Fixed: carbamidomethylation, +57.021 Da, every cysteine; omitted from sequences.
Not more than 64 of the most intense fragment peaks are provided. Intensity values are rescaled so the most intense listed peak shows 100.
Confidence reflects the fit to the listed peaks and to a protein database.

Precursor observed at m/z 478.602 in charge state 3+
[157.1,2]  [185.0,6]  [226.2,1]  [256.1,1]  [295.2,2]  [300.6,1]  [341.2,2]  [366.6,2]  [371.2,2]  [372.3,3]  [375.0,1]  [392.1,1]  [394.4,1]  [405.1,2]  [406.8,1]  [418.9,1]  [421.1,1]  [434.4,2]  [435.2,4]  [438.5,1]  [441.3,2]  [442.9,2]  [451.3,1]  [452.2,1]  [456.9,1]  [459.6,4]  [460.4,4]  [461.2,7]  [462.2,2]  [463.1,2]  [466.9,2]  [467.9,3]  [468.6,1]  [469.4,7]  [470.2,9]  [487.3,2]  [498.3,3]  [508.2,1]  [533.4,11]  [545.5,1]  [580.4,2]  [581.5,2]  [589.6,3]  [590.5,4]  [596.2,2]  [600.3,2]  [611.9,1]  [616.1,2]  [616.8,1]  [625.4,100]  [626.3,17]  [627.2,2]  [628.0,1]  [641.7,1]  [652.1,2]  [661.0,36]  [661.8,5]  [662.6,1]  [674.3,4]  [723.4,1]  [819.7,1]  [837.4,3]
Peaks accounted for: 157.1 a_2; 185.0 b_2; 372.3 y_3; 467.9 y_7-H2O²⁺; 533.4 y_8²⁺; 596.2 b_10²⁺; 625.4 y_10²⁺; 661.0 y_11²⁺
Leading candidate: IAALIQHEWQPK
Reliability: very high
Alternatives: none
Modifications: none | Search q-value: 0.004 | Residues the ladder does not order: A3-L4, I5-W9, P11-K12

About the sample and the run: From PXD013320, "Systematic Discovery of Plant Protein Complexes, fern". Sample from Ceratopteris richardii. Native protein complexes of fern (Ceratopteris richardii) frond extract were separated by size exclusion chromatography to profile co-fractionating proteins. Runs are consecutive fractions of a single separation, with no treatment comparison. Sample details: run type: fraction series; material: frond extract; extract: native extract, size exclusion chromatography. The sample was digested using trypsin. Run on Orbitrap Fusion. Fragment masses are of low resolution, good to about 0.5 m/z.